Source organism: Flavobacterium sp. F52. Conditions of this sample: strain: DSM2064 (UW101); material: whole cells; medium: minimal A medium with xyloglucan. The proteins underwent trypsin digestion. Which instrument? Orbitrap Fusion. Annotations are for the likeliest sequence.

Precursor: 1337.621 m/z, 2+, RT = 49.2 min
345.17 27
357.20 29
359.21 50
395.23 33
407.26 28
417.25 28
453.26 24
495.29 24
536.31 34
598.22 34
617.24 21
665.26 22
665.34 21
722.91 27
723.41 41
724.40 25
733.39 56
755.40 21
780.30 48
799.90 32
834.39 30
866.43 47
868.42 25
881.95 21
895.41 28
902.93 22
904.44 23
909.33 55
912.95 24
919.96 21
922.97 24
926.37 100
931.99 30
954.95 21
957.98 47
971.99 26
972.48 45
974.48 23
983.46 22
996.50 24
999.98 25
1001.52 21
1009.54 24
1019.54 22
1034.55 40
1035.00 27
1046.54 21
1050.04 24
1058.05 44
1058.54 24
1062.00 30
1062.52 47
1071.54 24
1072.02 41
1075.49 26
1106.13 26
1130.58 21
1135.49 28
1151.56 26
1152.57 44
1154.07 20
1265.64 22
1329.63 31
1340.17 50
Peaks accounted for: y3+ (407.26) | y4+ (536.31) | b5-H2O+ (598.22) | y5+ (665.34) | y7+ (866.43) | b7-NH3+ (909.33) | b7+ (926.37) | y19++ (1058.54) | y20++ (1151.56)
Call: ENEWGYFPSVSGGWIVSNEEFLK - 90%
Modifications: none
Formula: C125H172N28O38
Calculated monoisotopic mass: 2673.2387 Da
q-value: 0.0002
Neutral mass: 2673.227 Da
Order not fixed by the main ion series: E1-E3, G5-F7, P8-V16, S17-N18, F21-K23